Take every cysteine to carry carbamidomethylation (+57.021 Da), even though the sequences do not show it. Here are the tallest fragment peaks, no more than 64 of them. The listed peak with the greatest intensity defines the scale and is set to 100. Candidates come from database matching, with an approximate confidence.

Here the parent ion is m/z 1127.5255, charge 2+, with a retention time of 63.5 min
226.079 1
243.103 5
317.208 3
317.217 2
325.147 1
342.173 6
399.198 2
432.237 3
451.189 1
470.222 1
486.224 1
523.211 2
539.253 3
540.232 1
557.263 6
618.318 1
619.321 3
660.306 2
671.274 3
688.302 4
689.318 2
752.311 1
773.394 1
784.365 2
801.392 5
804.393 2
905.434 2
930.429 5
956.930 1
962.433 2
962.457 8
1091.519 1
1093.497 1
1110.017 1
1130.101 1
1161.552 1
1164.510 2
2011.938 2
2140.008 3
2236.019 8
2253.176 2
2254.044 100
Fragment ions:
y3 +AVK	317.22
y4 +D	432.24
y5 +W	618.32
y7 +GE	804.39
y8 +T	905.43
y9 +G	962.46
y11 +AQ	1161.55
y18++	956.93
y19 +V	2011.94
y20 +Q	2140.01
b3 +NQV	342.17
b4 +G	399.20
b5 +S	486.22
b6 +A	557.26
b7 +M	688.30
b8 +L	801.39
b9 +E	930.43
b10 +Y	1093.50
b2-NH3	226.08
b3-NH3	325.15
b6-H2O	539.25
b6-NH3	540.23
b7-NH3	671.27
b8-NH3	784.37
a8	773.39
p	2254.04
First choice: NQVGSAMLEYAQGTGEWDAVK
Probability: 0.99
Elemental formula: C97H148N26O34S
Precursor mass error: -0.3 ppm
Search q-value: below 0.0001
Residues the ladder does not order: A11-Q12, G15-E16, A19-K21

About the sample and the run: Proteins were proteolysed with trypsin.